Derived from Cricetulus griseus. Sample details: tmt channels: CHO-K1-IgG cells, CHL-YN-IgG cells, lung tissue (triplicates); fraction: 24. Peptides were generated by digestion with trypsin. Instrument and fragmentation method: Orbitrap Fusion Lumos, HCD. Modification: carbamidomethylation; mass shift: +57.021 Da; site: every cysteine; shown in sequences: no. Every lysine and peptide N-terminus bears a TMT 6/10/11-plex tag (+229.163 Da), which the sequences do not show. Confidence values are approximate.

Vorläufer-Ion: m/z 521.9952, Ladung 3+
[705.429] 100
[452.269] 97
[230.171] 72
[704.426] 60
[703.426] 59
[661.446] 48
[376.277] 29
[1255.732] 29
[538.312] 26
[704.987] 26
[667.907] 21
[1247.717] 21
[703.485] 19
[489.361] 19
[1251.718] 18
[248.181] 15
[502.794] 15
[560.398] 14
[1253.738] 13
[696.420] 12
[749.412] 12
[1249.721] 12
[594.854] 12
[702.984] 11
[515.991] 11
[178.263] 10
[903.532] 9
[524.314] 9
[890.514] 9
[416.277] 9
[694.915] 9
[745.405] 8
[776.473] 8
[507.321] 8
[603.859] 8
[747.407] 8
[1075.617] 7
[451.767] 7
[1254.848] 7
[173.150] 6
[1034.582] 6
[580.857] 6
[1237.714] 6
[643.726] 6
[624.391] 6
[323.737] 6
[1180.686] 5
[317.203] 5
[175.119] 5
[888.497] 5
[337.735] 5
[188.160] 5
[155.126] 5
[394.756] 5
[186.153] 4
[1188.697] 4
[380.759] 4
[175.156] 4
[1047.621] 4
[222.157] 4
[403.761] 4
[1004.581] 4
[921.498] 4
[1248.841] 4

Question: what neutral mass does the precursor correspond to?
1562.964 Da, where the mass equals 3 times (m/z − 1.00728).

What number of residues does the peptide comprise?
Length: 8 residues.

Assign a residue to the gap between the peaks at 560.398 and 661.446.
With a residue mass of 101.048, threonine (T) matches the gap of 101.048.

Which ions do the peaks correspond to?
y_1 +K: 376.28
y_2 +L: 489.36
y_3 +A: 560.40
y_4 +T: 661.45
y_5 +D: 776.47
y_6 +N: 890.51
y_7^2 +K: 624.39
b_1 +S: 317.20
b_2^2 +K: 337.74
b_3^2 +N: 394.76
b_4 +D: 903.53
b_4^2: 452.27
b_5 +T: 1004.58
b_5^2: 502.79
b_6 +A: 1075.62
b_6^2: 538.31
b_7 +L: 1188.70
b_7^2: 594.85
a_6: 1047.62
prec-18^3: 515.99
intact tag: 230.17

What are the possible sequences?
SKNDTALK
Confidence in the match: 99%
Close rivals: none found

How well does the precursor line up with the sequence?
Theoretical m/z 521.9940; mass error +2.4 ppm.

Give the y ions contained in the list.
y1, y2, y3, y4, y5, y6 and y7.